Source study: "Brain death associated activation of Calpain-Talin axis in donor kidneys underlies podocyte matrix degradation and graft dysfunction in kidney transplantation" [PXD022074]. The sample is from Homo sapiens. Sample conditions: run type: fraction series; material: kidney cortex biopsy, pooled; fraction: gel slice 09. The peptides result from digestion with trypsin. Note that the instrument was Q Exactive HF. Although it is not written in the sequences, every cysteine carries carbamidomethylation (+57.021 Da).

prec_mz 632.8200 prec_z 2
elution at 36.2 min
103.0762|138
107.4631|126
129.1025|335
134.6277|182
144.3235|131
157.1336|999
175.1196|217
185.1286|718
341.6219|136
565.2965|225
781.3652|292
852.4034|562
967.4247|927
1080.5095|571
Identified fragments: 175.1196 [y1], 565.2965 [y5], 781.3652 [y7], 852.4034 [y8], 967.4247 [y9], 1080.5095 [y10], 185.1286 [b2], 157.1336 [a2]
Possible peptides:
1) ALLDASETTSTR (99%)
PTMs: none; Chemical formula: C51H89N15O22; Calculated mass: 1263.6307 Da; Precursor error: -4.1 ppm; Protein: E3 ubiquitin/ISG15 ligase TRIM25 (TRIM25, Q14258); Position in protein: 250-261; Protein's organism: Homo sapiens; Order not shown by the fragments: A1-L2, S6-E7, T8-T11